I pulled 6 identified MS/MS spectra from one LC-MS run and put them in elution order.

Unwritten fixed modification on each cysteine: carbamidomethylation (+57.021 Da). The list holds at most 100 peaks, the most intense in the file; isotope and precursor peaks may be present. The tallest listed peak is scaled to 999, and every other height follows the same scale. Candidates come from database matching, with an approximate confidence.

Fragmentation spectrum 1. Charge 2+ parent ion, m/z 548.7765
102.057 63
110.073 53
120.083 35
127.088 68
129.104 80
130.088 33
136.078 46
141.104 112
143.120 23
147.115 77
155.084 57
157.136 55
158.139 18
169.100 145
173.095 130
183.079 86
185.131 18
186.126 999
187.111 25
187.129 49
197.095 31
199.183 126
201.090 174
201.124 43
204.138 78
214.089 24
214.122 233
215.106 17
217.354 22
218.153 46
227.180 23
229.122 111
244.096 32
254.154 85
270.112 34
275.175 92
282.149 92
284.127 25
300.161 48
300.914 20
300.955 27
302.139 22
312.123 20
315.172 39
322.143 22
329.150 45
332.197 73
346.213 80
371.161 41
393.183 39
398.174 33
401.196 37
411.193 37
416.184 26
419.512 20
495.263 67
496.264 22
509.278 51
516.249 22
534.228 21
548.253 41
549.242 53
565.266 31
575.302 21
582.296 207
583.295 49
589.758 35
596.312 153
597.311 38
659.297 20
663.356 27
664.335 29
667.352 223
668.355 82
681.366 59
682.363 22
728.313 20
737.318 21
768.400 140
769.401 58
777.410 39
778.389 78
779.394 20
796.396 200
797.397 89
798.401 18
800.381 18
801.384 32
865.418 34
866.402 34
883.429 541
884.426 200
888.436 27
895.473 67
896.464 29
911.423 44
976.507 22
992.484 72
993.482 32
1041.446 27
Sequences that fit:
  NVDSVSYNAK 99%
Elemental formula: C46H73N13O18; Mass error: +17.1 ppm; Share of listed intensity explained: 50%; Observed mass: 1095.538 Da; Order not shown by the fragments: N1-V2
Explained peaks: 186.126 = a2+, 883.429 = y8+, 214.122 = b2+, 582.296 = y5+, 884.426 = y8+ 13C, 169.100 = int SV-H2O, 768.400 = y7+, 129.104 = y1-H2O+, 147.115 = y1+, 332.197 = y3+, 495.263 = y4+, 681.366 = y6+, 769.401 = y7+ 13C, 187.129 = a2+ 13C, 583.295 = y5+ 13C, 136.078 = Y immonium, 218.153 = y2+, 329.150 = b3+, 201.124 = y2-NH3+, 315.172 = y3-NH3+, 866.402 = y8-NH3+, 865.418 = y8-H2O+, 398.174 = b4-H2O+, 130.088 = y1-NH3+, 197.095 = b2-NH3+, 565.266 = y5-NH3+, 664.335 = y6-NH3+, 663.356 = y6-H2O+, 416.184 = b4+, 284.127 = int VDS-H2O, 187.111 = int SV, 682.363 = y6+ 13C, 302.139 = int VDS, 496.264 = y4+ 13C, 312.123 = b3-NH3+, 215.106 = int VD
Probable co-eluting peptide: EAVEASYAAGK, charge 2, m/z 548.27; its peaks: 201.090 = b2+, 204.138 = y2+, 275.175 = y3+, 300.161 = b3+, 346.213 = y4+, 509.278 = y5+, 596.312 = y6+, 667.352 = y7+, 796.396 = y8+

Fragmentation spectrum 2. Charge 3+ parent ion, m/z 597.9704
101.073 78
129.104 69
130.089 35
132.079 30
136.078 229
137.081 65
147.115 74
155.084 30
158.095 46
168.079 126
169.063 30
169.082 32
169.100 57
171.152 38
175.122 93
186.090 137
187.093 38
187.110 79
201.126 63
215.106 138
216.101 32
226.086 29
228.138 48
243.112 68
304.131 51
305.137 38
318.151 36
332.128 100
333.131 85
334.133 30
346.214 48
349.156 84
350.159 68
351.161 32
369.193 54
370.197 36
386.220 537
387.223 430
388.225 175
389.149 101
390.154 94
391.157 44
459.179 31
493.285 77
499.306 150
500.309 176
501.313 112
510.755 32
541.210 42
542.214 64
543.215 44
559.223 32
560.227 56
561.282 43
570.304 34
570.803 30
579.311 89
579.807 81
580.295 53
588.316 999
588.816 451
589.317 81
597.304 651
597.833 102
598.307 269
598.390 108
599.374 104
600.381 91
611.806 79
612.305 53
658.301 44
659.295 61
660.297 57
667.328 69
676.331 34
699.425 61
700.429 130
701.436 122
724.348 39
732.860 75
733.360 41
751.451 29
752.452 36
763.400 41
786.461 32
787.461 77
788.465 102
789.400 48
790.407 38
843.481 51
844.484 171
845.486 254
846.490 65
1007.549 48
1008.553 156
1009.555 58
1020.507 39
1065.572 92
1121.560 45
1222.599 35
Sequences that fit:
  VDINQTTGSM[+15.9949]HVFAQK 99%
Elemental formula: C76H122N22O26S; Mass error: +15.2 ppm; Share of listed intensity explained: 13%; Observed mass: 1790.889 Da; Order not shown by the fragments: V1-D2, N4-Q5, G8-V12, A14-Q15
Explained peaks: 215.106 = b2+, 579.807 = y11-CH4SO++, 187.110 = a2+, 611.806 = y11++, 101.073 = Q immonium, 493.285 = y4+, 732.860 = y13++, 147.115 = y1+, 129.104 = y1-H2O+, 667.328 = y12-NH3++, 612.305 = y11++ 13C, 346.214 = y3+, 789.400 = y14++, 1121.560 = y10+, 561.282 = y10++, 733.360 = y13++ 13C, 724.348 = y13-NH3++, 1020.507 = y9+, 1222.599 = y11+, 130.089 = y1-NH3+, 570.304 = b5+, 510.755 = y9++

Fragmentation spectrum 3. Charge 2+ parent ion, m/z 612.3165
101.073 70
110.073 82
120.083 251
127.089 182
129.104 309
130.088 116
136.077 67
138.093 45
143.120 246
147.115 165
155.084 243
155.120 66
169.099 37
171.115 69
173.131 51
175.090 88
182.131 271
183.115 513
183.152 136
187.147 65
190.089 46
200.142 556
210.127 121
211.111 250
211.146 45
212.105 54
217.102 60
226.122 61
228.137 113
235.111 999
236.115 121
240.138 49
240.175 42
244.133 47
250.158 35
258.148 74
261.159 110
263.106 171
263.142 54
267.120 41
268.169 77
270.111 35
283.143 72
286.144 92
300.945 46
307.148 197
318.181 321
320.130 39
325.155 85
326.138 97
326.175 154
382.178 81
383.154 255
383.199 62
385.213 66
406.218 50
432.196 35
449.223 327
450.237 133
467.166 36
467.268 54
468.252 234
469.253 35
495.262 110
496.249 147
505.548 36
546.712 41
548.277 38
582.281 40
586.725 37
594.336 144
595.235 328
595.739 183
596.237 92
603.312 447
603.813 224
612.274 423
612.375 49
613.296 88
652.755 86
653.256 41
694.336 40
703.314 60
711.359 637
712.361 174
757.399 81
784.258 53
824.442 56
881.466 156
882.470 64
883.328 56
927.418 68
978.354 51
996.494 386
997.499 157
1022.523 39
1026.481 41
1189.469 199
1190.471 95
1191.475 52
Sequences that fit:
  QVDGIVYMGNK 99%
Elemental formula: C53H86N14O17S; Mass error: +13.8 ppm; Share of listed intensity explained: 45%; Observed mass: 1222.618 Da; Order not shown by the fragments: Q1-V2, V6-Y7
Explained peaks: 711.359 = y6+, 200.142 = a2+, 603.312 = p-H2O++, 996.494 = y9+, 449.223 = y4+, 318.181 = y3+, 129.104 = y1-H2O+, 211.111 = b2-NH3+, 143.120 = int GI-CO, 603.813 = p-H2O++ 13C, 712.361 = y6+ 13C, 147.115 = y1+, 997.499 = y9+ 13C, 881.466 = y8+, 496.249 = b5-NH3+, 594.336 = b6-H2O+, 210.127 = b2-H2O+, 130.088 = y1-NH3+, 228.137 = b2+, 261.159 = y2+, 495.262 = b5-H2O+, 326.138 = b3-NH3+, 286.144 = int DGI, 325.155 = b3-H2O+, 382.178 = b4-H2O+, 757.399 = b7-H2O+, 101.073 = a1+, 171.115 = int GI, 136.077 = Y immonium, 385.213 = int VDGI, 882.470 = y8+ 13C, 824.442 = y7+, 263.142 = int VY, 244.133 = y2-NH3+, 694.336 = y6-NH3+, 432.196 = y4-NH3+

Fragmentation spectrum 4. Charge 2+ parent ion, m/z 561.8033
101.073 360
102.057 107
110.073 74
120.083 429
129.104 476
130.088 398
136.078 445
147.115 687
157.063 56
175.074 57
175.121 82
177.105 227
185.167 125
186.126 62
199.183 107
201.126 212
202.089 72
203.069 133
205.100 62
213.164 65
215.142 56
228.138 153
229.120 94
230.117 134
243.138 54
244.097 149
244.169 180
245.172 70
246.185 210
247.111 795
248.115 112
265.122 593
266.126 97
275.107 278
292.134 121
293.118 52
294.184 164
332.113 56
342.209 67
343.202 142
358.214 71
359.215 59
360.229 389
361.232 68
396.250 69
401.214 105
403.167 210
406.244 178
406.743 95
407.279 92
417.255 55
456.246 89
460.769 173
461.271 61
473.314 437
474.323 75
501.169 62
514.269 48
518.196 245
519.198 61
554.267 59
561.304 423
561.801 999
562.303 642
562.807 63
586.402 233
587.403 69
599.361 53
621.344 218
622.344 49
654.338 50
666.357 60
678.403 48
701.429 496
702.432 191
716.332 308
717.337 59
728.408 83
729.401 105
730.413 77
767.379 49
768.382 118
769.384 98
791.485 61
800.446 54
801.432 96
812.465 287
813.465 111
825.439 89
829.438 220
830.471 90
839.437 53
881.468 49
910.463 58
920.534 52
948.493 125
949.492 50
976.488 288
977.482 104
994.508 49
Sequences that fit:
  SDEIRDLFK 99%
Elemental formula: C49H79N13O17; Mass error: +18.1 ppm; Share of listed intensity explained: 33%; Observed mass: 1121.592 Da; Order not shown by the fragments: S1-D2, R5-D6
Explained peaks: 561.801 = p++, 147.115 = y1+, 562.303 = p++ 13C, 129.104 = y1-H2O+, 120.083 = F immonium, 130.088 = y1-NH3+, 716.332 = b6+, 976.488 = b8+, 460.769 = y7++, 294.184 = y2+, 203.069 = b2+, 948.493 = a8+, 102.057 = E immonium, 396.250 = y6++, 562.807 = p++ 13C2, 461.271 = y7++ 13C, 791.485 = y6+, 717.337 = b6+ 13C, 175.074 = a2+, 332.113 = b3+, 920.534 = y7+, 949.492 = a8+ 13C, 678.403 = y5+, 514.269 = int DEIR
Probable co-eluting peptide: STDHLVNLAEQINPK, charge 3, m/z 560.31; its peaks: 244.169 = y2+, 358.214 = y3+, 554.267 = b5+, 599.361 = y5+, 728.408 = y6+, 767.379 = b7+

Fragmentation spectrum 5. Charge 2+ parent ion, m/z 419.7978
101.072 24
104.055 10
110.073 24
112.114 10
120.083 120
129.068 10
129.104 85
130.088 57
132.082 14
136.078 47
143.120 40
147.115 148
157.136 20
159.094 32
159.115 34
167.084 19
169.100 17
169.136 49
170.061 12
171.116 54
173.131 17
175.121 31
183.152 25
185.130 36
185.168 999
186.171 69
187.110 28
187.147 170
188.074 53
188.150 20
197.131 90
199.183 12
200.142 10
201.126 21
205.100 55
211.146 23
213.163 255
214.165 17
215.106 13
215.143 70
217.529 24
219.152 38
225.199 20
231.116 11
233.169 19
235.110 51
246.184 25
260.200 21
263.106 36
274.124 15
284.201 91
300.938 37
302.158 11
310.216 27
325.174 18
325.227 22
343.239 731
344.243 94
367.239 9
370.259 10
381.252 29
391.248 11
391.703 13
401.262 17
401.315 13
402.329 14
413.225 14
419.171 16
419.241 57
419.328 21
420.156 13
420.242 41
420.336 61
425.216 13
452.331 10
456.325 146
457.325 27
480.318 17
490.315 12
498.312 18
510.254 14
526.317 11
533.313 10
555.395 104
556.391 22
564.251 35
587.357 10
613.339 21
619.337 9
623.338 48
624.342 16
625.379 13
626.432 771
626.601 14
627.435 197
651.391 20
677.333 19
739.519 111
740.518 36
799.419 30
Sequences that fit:
  VIAVLPVK 99%
Elemental formula: C41H75N9O9; Mass error: +14.6 ppm; Share of listed intensity explained: 70%; Observed mass: 837.581 Da; Order not shown by the fragments: none
Explained peaks: 185.168 = a2+, 626.432 = y6+, 343.239 = y3+, 213.163 = b2+, 627.435 = y6+ 13C, 147.115 = y1+, 456.325 = y4+, 739.519 = y7+, 555.395 = y5+, 344.243 = y3+ 13C, 284.201 = b3+, 197.131 = int PV, 129.104 = y1-H2O+, 186.171 = a2+ 13C, 130.088 = y1-NH3+, 171.116 = int AV, 169.136 = int PV-CO, 143.120 = int AV-CO, 185.130 = int IA, 740.518 = y7+ 13C, 381.252 = int AVLP, 310.216 = int VLP, 457.325 = y4+ 13C, 183.152 = int LP-CO, 246.184 = y2+, 211.146 = int LP, 325.227 = y3-H2O+, 157.136 = int IA-CO, 214.165 = b2+ 13C, 370.259 = y7++

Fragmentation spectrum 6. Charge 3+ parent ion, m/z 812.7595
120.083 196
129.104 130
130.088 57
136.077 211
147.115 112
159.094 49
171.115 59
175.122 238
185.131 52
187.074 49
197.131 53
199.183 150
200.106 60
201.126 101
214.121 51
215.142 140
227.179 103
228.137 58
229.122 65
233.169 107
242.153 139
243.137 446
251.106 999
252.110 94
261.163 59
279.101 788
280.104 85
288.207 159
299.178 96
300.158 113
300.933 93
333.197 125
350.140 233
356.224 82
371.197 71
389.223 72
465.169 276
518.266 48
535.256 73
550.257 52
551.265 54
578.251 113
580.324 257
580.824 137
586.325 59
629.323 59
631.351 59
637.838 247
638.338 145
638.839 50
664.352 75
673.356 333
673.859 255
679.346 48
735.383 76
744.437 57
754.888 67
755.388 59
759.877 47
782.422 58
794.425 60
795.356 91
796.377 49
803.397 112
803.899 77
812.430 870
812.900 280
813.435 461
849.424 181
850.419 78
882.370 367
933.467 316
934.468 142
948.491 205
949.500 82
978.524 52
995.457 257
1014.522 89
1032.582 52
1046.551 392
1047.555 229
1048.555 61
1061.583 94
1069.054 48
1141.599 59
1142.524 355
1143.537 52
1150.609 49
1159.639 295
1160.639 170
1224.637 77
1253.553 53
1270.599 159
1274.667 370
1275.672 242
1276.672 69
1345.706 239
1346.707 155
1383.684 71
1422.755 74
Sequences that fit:
  ADLETVEKQPTYIVNSLSDWK 90%
Elemental formula: C109H170N26O37; Mass error: +14.2 ppm; Share of listed intensity explained: 13%; Observed mass: 2435.257 Da; Order not shown by the fragments: A1-D2, E4-V6, E7-Q9, P10-T11, S16-L17, S18-D19
Explained peaks: 136.077 = Y immonium, 948.491 = y8+, 849.424 = y7+, 129.104 = y1-H2O+, 333.197 = y2+, 300.158 = b3+, 147.115 = y1+, 1061.583 = y9+, 1014.522 = b9+, 949.500 = y8+ 13C, 850.419 = y7+ 13C, 1224.637 = y10+, 735.383 = y6+, 1422.755 = y12+, 535.256 = y4+, 794.425 = b14++, 629.323 = b6+, 130.088 = y1-NH3+, 187.074 = b2+, 159.094 = W immonium, 1069.054 = y18++, 679.346 = b12-H2O++
Probable co-eluting peptide: IEIQFLSEDDFNR, charge 2, m/z 813.40; its peaks: 175.122 = y1+, 243.137 = b2+, 356.224 = b3+, 551.265 = y4+, 631.351 = b5+, 744.437 = b6+, 882.370 = y7+, 995.457 = y8+, 1142.524 = y9+

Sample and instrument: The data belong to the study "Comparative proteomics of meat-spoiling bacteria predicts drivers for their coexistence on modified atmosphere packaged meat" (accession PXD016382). Recorded for this sample: material: bacterial cells; medium: meat simulation medium; time: exponential growth phase. Proteins were digested with trypsin. These are HCD spectra acquired on Q Exactive HF-X.